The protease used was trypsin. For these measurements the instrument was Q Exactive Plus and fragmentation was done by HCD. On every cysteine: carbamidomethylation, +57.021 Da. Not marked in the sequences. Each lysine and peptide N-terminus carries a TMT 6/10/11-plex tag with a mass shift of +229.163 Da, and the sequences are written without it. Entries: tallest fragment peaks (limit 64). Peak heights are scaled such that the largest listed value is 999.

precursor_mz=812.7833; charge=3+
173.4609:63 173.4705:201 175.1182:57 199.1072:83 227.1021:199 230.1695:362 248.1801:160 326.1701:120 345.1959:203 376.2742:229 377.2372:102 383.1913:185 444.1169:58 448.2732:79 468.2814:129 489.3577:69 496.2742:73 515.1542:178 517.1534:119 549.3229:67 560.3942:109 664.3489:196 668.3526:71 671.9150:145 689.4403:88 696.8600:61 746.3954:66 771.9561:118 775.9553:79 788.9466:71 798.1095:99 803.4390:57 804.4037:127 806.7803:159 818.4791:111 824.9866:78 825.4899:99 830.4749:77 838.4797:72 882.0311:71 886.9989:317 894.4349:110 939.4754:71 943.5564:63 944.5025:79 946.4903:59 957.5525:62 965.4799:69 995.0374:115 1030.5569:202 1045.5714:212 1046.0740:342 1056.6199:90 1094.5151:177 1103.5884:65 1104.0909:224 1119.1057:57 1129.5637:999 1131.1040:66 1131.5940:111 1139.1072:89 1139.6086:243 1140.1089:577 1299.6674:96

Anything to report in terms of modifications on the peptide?
Modifications to report: none.

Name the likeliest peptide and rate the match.
FATDTEAEVAVVREEAIK - firm

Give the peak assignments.
376.2742 (y1 +K), 489.3577 (y2 +I), 560.3942 (y3 +A), 689.4403 (y4 +E), 818.4791 (y5 +E), 671.9150 (y10++), 771.9561 (y12++ +AE), 886.9989 (y14++ +TE), 944.5025 (y15++ +D), 995.0374 (y16++ +T), 1030.5569 (y17++ +A), 377.2372 (b1 +F), 448.2732 (b2 +A), 549.3229 (b3 +T), 664.3489 (b4 +D), 894.4349 (b6 +TE), 965.4799 (b7 +A), 1094.5151 (b8 +E), 957.5525 (y6-NH3), 1056.6199 (y7-NH3), 806.7803 (precursor-H2O+++), 230.1695 (intact tag)